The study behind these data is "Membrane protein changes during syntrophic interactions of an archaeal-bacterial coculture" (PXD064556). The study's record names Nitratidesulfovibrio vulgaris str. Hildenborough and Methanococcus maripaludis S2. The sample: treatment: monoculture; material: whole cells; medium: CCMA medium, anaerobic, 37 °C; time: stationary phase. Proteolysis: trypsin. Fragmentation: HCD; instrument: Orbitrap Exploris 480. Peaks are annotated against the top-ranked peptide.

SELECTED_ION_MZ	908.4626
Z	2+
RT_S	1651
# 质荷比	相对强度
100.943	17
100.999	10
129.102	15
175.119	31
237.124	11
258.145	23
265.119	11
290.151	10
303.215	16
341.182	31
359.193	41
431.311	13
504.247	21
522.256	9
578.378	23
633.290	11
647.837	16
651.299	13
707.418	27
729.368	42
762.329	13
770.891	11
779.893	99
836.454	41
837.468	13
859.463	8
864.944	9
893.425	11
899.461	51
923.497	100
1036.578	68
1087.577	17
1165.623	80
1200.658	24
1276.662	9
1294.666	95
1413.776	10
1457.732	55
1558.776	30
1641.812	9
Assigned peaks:
923.497  y7
779.893  y12^2
1294.666  y10
1165.623  y9
1036.578  y8
1457.732  y11
899.461  parent-H2O^2
729.368  y11^2
359.193  b4
175.119  y1
341.182  b4-H2O
1558.776  y12
707.418  y5
578.378  y4
258.145  b3
504.247  b5-H2O
647.837  y10^2
303.215  y2
431.311  y3
762.329  b7-H2O
651.299  b6
633.290  b6-H2O
893.425  b8
265.119  internal TY
237.124  internal TY-CO
770.891  y12-H2O^2
1641.812  b14
522.256  b5
1276.662  y10-H2O
864.944  y14^2
Peptide: SGITYEELSEEFKKR, high
Molecular formula: C80H126N20O28 | Precursor mass error: +3.1 ppm | Share of listed intensity explained: 86% | Bond coverage: 12 of 14 | Source protein: Phosphoribosyl-ATP pyrophosphatase (hisE, P62348) | Residues: 80-94